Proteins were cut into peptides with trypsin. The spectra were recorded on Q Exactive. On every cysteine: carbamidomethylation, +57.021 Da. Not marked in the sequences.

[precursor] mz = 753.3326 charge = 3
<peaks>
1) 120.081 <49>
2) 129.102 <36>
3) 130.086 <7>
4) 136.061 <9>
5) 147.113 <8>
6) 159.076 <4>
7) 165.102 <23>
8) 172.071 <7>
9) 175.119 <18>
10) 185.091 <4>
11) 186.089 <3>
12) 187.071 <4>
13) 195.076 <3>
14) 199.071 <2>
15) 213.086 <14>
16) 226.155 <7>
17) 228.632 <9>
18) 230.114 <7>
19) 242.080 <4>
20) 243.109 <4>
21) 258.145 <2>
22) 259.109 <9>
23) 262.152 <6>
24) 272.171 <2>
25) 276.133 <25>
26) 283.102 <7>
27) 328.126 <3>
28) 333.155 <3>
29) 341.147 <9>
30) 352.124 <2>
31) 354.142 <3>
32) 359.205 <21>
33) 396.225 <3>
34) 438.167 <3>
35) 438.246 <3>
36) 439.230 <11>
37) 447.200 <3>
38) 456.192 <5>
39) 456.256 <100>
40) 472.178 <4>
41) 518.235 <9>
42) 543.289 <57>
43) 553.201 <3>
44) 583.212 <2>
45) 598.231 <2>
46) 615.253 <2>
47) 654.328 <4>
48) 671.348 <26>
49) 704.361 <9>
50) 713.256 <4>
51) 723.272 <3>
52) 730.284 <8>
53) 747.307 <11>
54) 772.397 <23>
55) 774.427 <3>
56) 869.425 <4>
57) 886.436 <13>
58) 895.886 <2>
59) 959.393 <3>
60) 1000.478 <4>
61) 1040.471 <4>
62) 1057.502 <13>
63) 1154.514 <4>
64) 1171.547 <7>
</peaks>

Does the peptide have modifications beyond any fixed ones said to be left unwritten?
No modification to report.

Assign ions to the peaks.
456.256 y4; 543.289 y5; 120.081 Imm-F; 671.348 y6; 276.133 b2; 772.397 y7; 359.205 y3; 175.119 y1; 213.086 internal-DP; 886.436 y8; 1057.502 y10; 439.230 y4-NH3; 747.307 b7; 228.632 y4²⁺; 518.235 b5; 341.147 internal-PDQ; 259.109 b2-NH3; 730.284 b7-NH3; 1171.547 y11; 172.071 internal-GN; 230.114 internal-TQ; 262.152 y2; 243.109 internal-QN; 1000.478 y9; 185.091 internal-SP; 654.328 y6-NH3; 1040.471 y10-NH3; 1154.514 y11-NH3; 333.155 b3; 438.246 y4-H2O; 186.089 internal-QG; 959.393 b9; 447.200 b4; 615.253 b6-NH3

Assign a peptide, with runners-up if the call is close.
1) FQGNANDPDQNGNNTQSPPSR 0.99